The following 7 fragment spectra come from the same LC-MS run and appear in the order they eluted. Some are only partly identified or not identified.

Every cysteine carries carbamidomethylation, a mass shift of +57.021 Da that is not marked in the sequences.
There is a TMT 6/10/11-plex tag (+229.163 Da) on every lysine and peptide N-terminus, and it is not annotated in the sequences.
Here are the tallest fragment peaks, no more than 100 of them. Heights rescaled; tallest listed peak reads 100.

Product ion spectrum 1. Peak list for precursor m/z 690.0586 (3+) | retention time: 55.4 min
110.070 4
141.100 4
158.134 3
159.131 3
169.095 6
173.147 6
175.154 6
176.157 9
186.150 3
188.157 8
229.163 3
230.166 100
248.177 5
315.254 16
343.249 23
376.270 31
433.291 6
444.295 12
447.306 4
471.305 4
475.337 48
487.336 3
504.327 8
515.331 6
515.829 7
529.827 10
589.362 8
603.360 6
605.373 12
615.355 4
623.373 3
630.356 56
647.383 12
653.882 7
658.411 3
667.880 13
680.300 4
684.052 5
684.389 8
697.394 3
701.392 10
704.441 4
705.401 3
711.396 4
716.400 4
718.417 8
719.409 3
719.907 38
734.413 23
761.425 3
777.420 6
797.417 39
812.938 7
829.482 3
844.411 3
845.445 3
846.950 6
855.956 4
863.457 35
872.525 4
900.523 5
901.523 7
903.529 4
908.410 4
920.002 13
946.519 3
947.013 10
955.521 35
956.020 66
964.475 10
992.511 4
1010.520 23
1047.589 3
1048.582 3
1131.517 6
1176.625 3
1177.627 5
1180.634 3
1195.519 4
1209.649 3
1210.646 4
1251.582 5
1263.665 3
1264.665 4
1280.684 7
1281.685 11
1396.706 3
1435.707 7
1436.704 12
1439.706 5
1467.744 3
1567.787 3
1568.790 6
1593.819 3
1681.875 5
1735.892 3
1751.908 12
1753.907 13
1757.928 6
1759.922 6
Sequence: LTADAKFESGDVK 0.99
Mods: only the fixed ones
Protein match: COMM domain-containing protein 4 (Commd4, Q9CQ02)
Position in protein: 54-66
Marked peaks: intact tag = 230.166 | a1 = 315.254 | b1 = 343.249 | y1 = 376.270 | b2 = 444.295 | y2 = 475.337 | a3 = 487.336 | b3 = 515.331 | b6++ = 529.827 | b7++ = 603.360 | int. ADAK = 615.355 | b4 = 630.356 | y4 = 647.383 | b8++ = 667.880 | prec-H2O+++ = 684.052 | y8++ = 684.389 | b5 = 701.392 | int. AKFE = 705.401 | b9++ = 711.396 | y5-H2O = 716.400 | y9++ = 719.907 | y5 = 734.413 | y10++ = 777.420 | b11++ = 797.417 | y11++ = 812.938 | y6-H2O = 845.445 | b12++ = 846.950 | y6 = 863.457 | y7-H2O = 992.511 | y7 = 1010.520 | b11 = 1593.819

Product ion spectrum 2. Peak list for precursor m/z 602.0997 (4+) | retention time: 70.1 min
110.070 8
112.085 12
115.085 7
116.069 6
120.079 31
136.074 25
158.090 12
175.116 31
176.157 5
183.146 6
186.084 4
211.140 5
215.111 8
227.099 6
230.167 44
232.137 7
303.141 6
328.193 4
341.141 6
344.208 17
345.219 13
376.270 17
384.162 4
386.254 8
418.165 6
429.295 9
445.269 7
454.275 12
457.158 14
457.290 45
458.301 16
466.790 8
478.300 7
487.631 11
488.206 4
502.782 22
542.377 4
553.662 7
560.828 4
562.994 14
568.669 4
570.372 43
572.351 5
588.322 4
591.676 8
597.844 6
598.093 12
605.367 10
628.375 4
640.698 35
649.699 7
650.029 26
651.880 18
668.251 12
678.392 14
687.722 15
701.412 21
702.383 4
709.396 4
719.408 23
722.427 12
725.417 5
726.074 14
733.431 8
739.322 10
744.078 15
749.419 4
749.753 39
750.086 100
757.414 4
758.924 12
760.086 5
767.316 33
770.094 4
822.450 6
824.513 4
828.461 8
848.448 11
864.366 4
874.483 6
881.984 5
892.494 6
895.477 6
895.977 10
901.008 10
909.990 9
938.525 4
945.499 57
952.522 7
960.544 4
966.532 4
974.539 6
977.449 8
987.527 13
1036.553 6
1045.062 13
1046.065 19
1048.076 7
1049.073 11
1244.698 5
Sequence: NLIYRDVKPENFLIGR 0.99
Mods: only the fixed ones
Marked peaks: imm R-NH3 = 112.085 | imm F = 120.079 | imm Y = 136.074 | y1-NH3 = 158.090 | y1 = 175.116 | y2-NH3 = 215.111 | int. PE = 227.099 | intact tag = 230.167 | y2 = 232.137 | y3-NH3 = 328.193 | int. PEN = 341.141 | b1 = 344.208 | y3 = 345.219 | a2 = 429.295 | b5++ = 445.269 | b2 = 457.290 | y4 = 458.301 | b8+++ = 487.631 | int. PENF = 488.206 | b6++ = 502.782 | a3 = 542.377 | b10+++ = 562.994 | b3 = 570.372 | int. DVK = 572.351 | prec-NH3++++ = 597.844 | prec-NH3++++ M+1 = 598.093 | y5 = 605.367 | b12+++ = 650.029 | y9++ = 651.880 | b13+++ = 687.722 | y10++ = 701.412 | y6-NH3 = 702.383 | y6 = 719.408 | b8-NH3++ = 722.427 | b14+++ = 725.417 | b4 = 733.431 | y11++ = 758.924 | y12-NH3++ = 828.461 | y7 = 848.448 | b11-NH3++ = 892.494 | b11++ = 901.008 | y13-NH3++ = 909.990 | y8 = 945.499 | y14-NH3++ = 966.532 | b12++ = 974.539 | b6-NH3 = 987.527

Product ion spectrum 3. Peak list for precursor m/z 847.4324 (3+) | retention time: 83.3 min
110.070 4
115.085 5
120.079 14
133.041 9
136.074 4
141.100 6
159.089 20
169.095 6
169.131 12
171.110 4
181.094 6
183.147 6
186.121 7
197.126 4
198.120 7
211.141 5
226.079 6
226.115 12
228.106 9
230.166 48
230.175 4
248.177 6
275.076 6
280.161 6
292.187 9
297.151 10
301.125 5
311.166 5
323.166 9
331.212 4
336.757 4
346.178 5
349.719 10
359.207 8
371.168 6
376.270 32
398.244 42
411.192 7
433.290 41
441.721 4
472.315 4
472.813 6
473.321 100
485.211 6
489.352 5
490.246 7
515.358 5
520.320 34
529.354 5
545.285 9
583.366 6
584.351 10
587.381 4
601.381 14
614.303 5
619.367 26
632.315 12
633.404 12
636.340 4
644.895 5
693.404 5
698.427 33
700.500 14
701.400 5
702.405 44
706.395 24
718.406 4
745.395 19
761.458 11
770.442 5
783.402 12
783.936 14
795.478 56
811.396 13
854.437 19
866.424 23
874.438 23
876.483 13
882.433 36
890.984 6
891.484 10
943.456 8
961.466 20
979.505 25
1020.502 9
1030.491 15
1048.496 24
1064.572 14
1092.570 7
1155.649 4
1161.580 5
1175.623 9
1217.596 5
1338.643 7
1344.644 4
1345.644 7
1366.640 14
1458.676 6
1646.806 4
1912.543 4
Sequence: EWSLESSPAQNWTPPQPK 0.99
Mods: only the fixed ones
Protein match: ADP-ribosylation factor GTPase-activating protein 1 (Arfgap1, Q9EPJ9)
Position in protein: 123-140
Marked peaks: imm W = 159.089 | intact tag = 230.166 | int. PAQ = 297.151 | int. PPQ = 323.166 | a1 = 331.212 | y4++ = 349.719 | b1 = 359.207 | y1 = 376.270 | y5++ = 398.244 | int. PAQN = 411.192 | y2 = 473.321 | b2 = 545.285 | y3-H2O = 583.366 | y3-NH3 = 584.351 | y3 = 601.381 | b3-H2O = 614.303 | b3 = 632.315 | y4 = 698.427 | b4 = 745.395 | y5 = 795.478 | b5 = 874.438 | b6-H2O = 943.456 | b6 = 961.466 | a7 = 1020.502 | b7-H2O = 1030.491 | b7 = 1048.496 | b10 = 1344.644 | b11 = 1458.676

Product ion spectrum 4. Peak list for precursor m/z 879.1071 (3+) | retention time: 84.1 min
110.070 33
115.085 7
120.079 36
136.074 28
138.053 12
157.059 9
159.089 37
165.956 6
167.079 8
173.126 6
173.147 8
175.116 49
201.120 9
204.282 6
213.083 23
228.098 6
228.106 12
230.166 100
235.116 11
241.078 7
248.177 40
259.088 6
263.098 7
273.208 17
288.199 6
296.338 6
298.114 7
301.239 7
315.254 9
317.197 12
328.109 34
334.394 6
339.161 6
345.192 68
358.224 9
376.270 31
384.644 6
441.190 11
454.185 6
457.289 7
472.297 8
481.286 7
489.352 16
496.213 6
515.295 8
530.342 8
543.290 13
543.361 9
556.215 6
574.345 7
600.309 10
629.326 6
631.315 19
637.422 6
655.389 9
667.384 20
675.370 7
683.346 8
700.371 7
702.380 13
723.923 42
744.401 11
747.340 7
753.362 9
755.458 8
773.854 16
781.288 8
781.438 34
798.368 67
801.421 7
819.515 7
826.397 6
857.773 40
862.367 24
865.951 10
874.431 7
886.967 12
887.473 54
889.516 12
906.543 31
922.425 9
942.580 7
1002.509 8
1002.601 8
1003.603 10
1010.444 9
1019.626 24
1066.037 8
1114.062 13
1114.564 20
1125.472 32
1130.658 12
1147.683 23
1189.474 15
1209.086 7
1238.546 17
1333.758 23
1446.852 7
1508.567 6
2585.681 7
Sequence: DPTGM(ox)DPDDIWQLSSSLKR 0.99
Mods: oxidation on M5
Protein match: Signal peptidase complex subunit 2 (Spcs2, Q9CYN2)
Position in protein: 147-165
Marked peaks: imm W = 159.089 | y1 = 175.116 | intact tag = 230.166 | a1 = 317.197 | int. DPD = 328.109 | b1 = 345.192 | int. PDDI = 441.190 | a3 = 515.295 | b3 = 543.290 | y8++ = 574.345 | b4 = 600.309 | y9++ = 667.384 | b5-CH4SO = 683.346 | y10++ = 723.923 | b5 = 747.340 | y11++ = 781.438 | b6-CH4SO = 798.368 | y5 = 819.515 | prec-CH4SO+++ = 857.773 | b6 = 862.367 | y13++ = 887.473 | y6-NH3 = 889.516 | y6 = 906.543 | y7-NH3 = 1002.601 | b8-CH4SO = 1010.444 | y7 = 1019.626 | b9-CH4SO = 1125.472 | y8-NH3 = 1130.658 | y8 = 1147.683 | b9 = 1189.474 | y9 = 1333.758 | y10 = 1446.852

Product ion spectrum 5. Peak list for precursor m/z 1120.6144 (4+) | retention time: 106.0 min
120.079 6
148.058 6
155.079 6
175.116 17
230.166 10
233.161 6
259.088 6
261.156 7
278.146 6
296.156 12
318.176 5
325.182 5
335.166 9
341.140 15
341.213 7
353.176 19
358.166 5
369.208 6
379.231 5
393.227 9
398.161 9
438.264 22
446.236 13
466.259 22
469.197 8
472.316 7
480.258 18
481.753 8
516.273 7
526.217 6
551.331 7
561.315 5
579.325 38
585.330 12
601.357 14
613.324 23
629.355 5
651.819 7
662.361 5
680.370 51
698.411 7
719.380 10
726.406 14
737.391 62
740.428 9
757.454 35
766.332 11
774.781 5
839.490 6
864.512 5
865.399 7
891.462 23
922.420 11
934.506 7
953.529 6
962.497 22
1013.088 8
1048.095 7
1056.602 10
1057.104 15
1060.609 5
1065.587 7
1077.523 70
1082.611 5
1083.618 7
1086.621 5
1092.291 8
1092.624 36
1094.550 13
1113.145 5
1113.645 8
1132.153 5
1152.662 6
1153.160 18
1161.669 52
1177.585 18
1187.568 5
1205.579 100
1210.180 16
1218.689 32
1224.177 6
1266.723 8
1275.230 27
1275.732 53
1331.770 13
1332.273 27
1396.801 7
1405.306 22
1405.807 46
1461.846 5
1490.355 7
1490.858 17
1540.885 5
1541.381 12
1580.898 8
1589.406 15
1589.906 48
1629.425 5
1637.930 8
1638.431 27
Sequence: YSVTGPGADQPPTGIFIINPISGQLSVTKPLDRELIAR 0.99
Mods: only the fixed ones
Protein match: Cadherin-2 (Cdh2, P15116)
Position in protein: 195-232
Marked peaks: imm F = 120.079 | int. GP = 155.079 | y1 = 175.116 | intact tag = 230.166 | int. IF-CO = 233.161 | int. IF = 261.156 | int. PPT-H2O = 278.146 | int. PPT = 296.156 | int. GIF = 318.176 | int. INP = 325.182 | int. DQP = 341.140 | int. IIN = 341.213 | int. PPTG = 353.176 | int. PTGI = 369.208 | y6++ = 379.231 | b1 = 393.227 | int. IINP = 438.264 | int. PPTGI = 466.259 | int. PGADQ = 469.197 | y4 = 472.316 | b2 = 480.258 | int. PTGIF = 516.273 | a3 = 551.331 | b3-H2O = 561.315 | b3 = 579.325 | y5 = 601.357 | int. PPTGIF = 613.324 | int. PTGIFI = 629.355 | b4-H2O = 662.361 | b4 = 680.370 | b5-H2O = 719.380 | b5 = 737.391 | y6-NH3 = 740.428 | y6 = 757.454 | y19+++ = 774.781 | b7 = 891.462 | a8 = 934.506 | b8 = 962.497 | y16++ = 1013.088 | y17-NH3++ = 1048.095 | y17++ = 1056.602 | y17++ M+1 = 1057.104 | y9-NH3 = 1065.587 | b9 = 1077.523 | y9 = 1082.611 | y28+++ = 1092.291 | y18++ = 1113.145 | y18++ M+1 = 1113.645 | y19-H2O++ = 1152.662 | y19-NH3++ = 1153.160 | y19++ = 1161.669 | a10 = 1177.585 | b10-H2O = 1187.568 | b10 = 1205.579 | y20-NH3++ = 1210.180 | y20++ = 1218.689 | y21-NH3++ = 1266.723 | y21++ = 1275.230 | y21++ M+1 = 1275.732 | y22++ = 1331.770 | y22++ M+1 = 1332.273 | y23-NH3++ = 1396.801 | y23++ = 1405.306 | y23++ M+1 = 1405.807 | y24++ = 1461.846 | y25++ = 1490.355 | y25++ M+1 = 1490.858 | y26++ = 1540.885 | y26++ M+1 = 1541.381 | y27-NH3++ = 1580.898 | y27++ = 1589.406 | y27++ M+1 = 1589.906 | y28-NH3++ = 1629.425 | y28++ = 1637.930 | y28++ M+1 = 1638.431

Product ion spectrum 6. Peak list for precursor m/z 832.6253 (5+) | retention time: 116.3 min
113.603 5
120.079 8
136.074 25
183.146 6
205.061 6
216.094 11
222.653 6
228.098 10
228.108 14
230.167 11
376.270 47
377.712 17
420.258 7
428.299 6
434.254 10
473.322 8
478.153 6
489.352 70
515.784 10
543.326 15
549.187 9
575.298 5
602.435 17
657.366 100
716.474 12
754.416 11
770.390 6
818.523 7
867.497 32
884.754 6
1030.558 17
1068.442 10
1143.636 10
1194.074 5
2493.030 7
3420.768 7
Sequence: VVDNPIYLSDM(ox)GAALTGAESHELQDVLEETNILK 0.90
Mods: oxidation on M11
Protein match: Lon protease homolog, mitochondrial (Lonp1, Q8CGK3)
Position in protein: 313-346
Marked peaks: imm Y = 136.074 | int. M(ox)G = 205.061 | int. TN = 216.094 | intact tag = 230.167 | y1 = 376.270 | b2 = 428.299 | y2 = 489.352 | b3 = 543.326 | y3 = 602.435 | b4 = 657.366 | y4 = 716.474 | b5 = 754.416 | b6 = 867.497 | b7 = 1030.558 | b8 = 1143.636 | b21++ = 1194.074

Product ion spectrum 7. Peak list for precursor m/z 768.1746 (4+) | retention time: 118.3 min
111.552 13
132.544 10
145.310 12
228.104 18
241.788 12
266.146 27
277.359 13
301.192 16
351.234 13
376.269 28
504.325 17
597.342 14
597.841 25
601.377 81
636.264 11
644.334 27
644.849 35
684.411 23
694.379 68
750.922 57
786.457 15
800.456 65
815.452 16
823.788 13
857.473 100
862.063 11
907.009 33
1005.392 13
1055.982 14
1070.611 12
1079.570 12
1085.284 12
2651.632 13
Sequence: GEIDFRDIIVIVNVPPAIM(ox)MPQK 0.55; GEIDFRDIIVIVNVPPAIMM(ox)PQK 0.35
These differ only in where the modification sits.
Protein match: Neural cell adhesion molecule 2 (Ncam2, O35136)
Position in protein: 194-216
Marked peaks under the best match: int. PPA = 266.146 | y3++ = 301.192 | y1 = 376.269 | y2 = 504.325 | y3 = 601.377 | b4 = 644.334 | b9++ = 644.849 | b10++ = 694.379 | b11++ = 750.922 | b12++ = 800.456 | y5-CH4SO = 815.452 | b13++ = 857.473 | b14++ = 907.009

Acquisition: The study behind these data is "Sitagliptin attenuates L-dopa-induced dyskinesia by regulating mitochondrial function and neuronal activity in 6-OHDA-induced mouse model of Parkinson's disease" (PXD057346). Sampled organism(s): Mus musculus. Experimental condition: run type: fraction series; material: striatum; mixed conditions: vehicle + L-dopa and sitagliptin + L-dopa; fraction: fraction 01. The proteins underwent trypsin digestion. Acquisition details: instrument Orbitrap Exploris 240, fragmentation HCD.